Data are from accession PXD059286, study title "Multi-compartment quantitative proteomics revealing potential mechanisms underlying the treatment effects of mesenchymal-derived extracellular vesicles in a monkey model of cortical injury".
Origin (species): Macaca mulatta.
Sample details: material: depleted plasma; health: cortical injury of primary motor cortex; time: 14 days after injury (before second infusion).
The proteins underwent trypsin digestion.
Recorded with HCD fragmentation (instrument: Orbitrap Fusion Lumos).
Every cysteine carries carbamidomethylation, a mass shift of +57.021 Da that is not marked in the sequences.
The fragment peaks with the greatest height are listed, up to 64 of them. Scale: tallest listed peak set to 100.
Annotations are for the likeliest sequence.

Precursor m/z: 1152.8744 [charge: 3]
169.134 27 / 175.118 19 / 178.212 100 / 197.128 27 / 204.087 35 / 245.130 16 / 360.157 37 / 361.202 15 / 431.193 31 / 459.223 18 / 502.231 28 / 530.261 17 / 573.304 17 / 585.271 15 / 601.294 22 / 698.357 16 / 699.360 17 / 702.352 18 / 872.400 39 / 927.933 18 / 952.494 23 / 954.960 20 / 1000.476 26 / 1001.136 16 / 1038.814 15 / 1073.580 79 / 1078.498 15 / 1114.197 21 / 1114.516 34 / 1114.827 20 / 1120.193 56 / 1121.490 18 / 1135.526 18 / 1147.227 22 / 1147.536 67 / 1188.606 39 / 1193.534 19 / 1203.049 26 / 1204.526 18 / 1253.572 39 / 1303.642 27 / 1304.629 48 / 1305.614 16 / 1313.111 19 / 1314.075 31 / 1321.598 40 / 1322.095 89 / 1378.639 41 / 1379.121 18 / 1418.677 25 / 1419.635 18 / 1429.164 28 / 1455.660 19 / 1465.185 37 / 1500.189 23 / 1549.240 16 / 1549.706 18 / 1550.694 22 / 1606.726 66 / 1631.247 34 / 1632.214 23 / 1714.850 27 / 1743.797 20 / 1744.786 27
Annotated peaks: y24(2+) M+1 = 1322.10; y9 = 1073.58; y14 = 1606.73; y24(2+) = 1321.60; y10 = 1188.61; y15(2+) = 872.40; internal PFD = 360.16; internal PFDA = 431.19; internal PFDAA = 502.23; a2 = 169.13; y15 M+1 = 1744.79; y11 = 1303.64; b2 = 197.13; y12 = 1418.68; b9 = 952.49; b6 = 601.29; y15 = 1743.80; y27-NH3(2+) = 1455.66; y1 = 175.12; y22-H2O(2+) = 1193.53; b4 = 459.22; y13 = 1549.71; b7 = 702.35; b28-NH3(2+) = 1419.64; a6 = 573.30; b5 = 530.26; y2 = 361.20
Call: VPFDAATLHTSTAMAAQHGMDDDGTGQKQIWR
Certainty: 0.99
Modifications: none | Mass error: +0.8 ppm | Intensity explained: 44% | Backbone bonds with an ion: 16 of 31 | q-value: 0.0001 | Precursor neutral mass: 3455.601 Da | Stretches of unproven order: V1-P2, F3-D4, T10-Q17, G24-I30